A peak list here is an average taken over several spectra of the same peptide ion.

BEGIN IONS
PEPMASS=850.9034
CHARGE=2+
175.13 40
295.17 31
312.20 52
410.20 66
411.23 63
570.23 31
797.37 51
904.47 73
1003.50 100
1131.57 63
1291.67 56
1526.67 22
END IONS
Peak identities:
175.13  y1 +R
312.20  y2 +H
904.47  y7
1003.50  y8 +V
1131.57  y9 +Q
1291.67  y10 +C[+57.0215]
410.20  b4
570.23  b5 +C[+57.0215]
797.37  b7 +QV
1526.67  b13
295.17  y2-NH3
Peptide: Q[-17.0265]GLQC[+57.0215]QVC[+57.0215]SFVVHR
Probability: 0.99
PTMs: cyclisation to pyroglutamate on Q1, carbamidomethylation on C5 and carbamidomethylation on C8
Formula: C72H113N23O21S2
Backbone bonds with an ion: 6 of 13
Source protein: Protein kinase C gamma type (Prkcg, P63319)
Protein positions: 62-75
Taxon: Rattus norvegicus

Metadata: The analysed material came from Rattus norvegicus. Tandem mass spectra were obtained by CID. Fragment tolerance: 0.5 m/z.